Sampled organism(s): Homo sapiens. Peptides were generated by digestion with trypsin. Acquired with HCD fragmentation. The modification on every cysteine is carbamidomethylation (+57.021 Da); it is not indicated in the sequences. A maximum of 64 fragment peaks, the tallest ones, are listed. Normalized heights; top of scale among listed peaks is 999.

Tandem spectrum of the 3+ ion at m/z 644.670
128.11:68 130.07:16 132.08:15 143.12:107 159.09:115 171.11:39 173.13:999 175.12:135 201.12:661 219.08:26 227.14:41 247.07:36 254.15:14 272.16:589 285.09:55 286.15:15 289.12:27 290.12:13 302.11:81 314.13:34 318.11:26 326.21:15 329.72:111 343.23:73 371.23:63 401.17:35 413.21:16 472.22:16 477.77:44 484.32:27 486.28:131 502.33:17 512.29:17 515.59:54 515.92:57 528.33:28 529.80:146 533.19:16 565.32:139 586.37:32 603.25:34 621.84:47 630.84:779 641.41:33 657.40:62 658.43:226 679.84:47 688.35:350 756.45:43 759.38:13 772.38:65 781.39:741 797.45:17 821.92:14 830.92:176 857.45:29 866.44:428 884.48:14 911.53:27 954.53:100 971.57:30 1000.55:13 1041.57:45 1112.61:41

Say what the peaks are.
175.12 (y1); 658.43 (y5); 329.72 (y5^2); 971.57 (y8); 486.28 (y8^2); 529.80 (y9^2); 565.32 (y10^2); 630.84 (y11^2); 688.35 (y12^2); 781.39 (y13^2); 830.92 (y14^2); 866.44 (y15^2); 201.12 (b2); 272.16 (b3); 371.23 (b4); 528.33 (y4-NH3); 641.41 (y5-NH3); 954.53 (y8-NH3); 477.77 (y8-NH3^2); 1041.57 (y9-NH3); 1112.61 (y10-NH3); 621.84 (y11-H2O^2); 679.84 (y12-NH3^2); 772.38 (y13-H2O^2); 821.92 (y14-H2O^2); 254.15 (b3-H2O); 173.13 (a2); 343.23 (a4); 143.12 (AV-CO internal); 171.11 (AV internal); 219.08 (DM-CO internal); 247.07 (DM internal); 286.15 (VW internal); 290.12 (MAS internal); 302.11 (WD internal); 314.13 (PTD internal); 318.11 (DMA internal); 472.22 (AVWD internal); 484.32 (ITLR internal); 159.09 (immonium W)

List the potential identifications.
SIAVWDMASPTDITLRR (0.99)